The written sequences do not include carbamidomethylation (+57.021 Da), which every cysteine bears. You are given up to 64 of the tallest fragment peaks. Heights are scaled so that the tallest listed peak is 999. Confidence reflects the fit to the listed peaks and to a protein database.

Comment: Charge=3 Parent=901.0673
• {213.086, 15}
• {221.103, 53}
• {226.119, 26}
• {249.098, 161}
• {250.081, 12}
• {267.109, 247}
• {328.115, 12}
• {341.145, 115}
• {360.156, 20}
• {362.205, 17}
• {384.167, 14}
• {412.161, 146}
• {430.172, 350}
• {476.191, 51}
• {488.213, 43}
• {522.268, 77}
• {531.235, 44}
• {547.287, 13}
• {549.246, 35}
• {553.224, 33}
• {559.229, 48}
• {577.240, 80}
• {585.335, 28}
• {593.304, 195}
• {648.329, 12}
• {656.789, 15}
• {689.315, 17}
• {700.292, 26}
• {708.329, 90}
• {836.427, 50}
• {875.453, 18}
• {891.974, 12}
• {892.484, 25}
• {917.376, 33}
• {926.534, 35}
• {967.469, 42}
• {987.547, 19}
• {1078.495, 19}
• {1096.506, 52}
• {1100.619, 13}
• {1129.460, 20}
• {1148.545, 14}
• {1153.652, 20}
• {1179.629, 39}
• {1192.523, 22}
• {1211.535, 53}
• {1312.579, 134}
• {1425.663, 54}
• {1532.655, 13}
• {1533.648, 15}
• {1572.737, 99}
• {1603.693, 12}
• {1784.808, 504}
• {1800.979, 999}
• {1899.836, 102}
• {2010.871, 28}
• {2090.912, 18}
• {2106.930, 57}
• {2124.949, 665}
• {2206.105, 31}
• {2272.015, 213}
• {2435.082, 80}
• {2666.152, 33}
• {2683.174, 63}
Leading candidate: EHYFPQDPDFITDEMKDAPSYR (99%)
Monoisotopic mass: 2700.1802 Da | Precursor mass error: -0.1 ppm | Matched intensity: 71% | Precursor neutral mass: 2700.180 Da
Peaks accounted for:
• {213.086, 15} = int(DP)
• {221.103, 53} = none
• {226.119, 26} = int(PQ)
• {249.098, 161} = b2-18
• {250.081, 12} = none
• {267.109, 247} = b2
• {328.115, 12} = int(DPD)
• {341.145, 115} = int(PQD)
• {360.156, 20} = int(PDF)
• {362.205, 17} = int(FIT)
• {384.167, 14} = none
• {412.161, 146} = b3-18
• {430.172, 350} = b3
• {476.191, 51} = none
• {488.213, 43} = int(FPQD)
• {522.268, 77} = y4
• {531.235, 44} = none
• {547.287, 13} = none
• {549.246, 35} = a4
• {553.224, 33} = int(PQDPD)
• {559.229, 48} = b4-18
• {577.240, 80} = b4
• {585.335, 28} = none
• {593.304, 195} = y5
• {648.329, 12} = none
• {656.789, 15} = y11^2
• {689.315, 17} = int(PDFITD)
• {700.292, 26} = int(PQDPDF)
• {708.329, 90} = y6
• {836.427, 50} = y7
• {875.453, 18} = none
• {891.974, 12} = none
• {892.484, 25} = none
• {917.376, 33} = b7
• {926.534, 35} = none
• {967.469, 42} = y8
• {987.547, 19} = none
• {1078.495, 19} = y9-18
• {1096.506, 52} = y9
• {1100.619, 13} = none
• {1129.460, 20} = b9
• {1148.545, 14} = none
• {1153.652, 20} = none
• {1179.629, 39} = none
• {1192.523, 22} = none
• {1211.535, 53} = y10
• {1312.579, 134} = y11
• {1425.663, 54} = y12
• {1532.655, 13} = none
• {1533.648, 15} = none
• {1572.737, 99} = y13
• {1603.693, 12} = none
• {1784.808, 504} = y15
• {1800.979, 999} = none
• {1899.836, 102} = y16
• {2010.871, 28} = y17-17
• {2090.912, 18} = none
• {2106.930, 57} = y18-18
• {2124.949, 665} = y18
• {2206.105, 31} = none
• {2272.015, 213} = y19
• {2435.082, 80} = y20
• {2666.152, 33} = none
• {2683.174, 63} = none

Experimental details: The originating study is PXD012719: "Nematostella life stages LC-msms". The analysed material came from Nematostella vectensis. Digested with trypsin. Source instrument: Q Exactive. Fragment peaks have been charge-reduced to 1+ wherever their charge could be determined.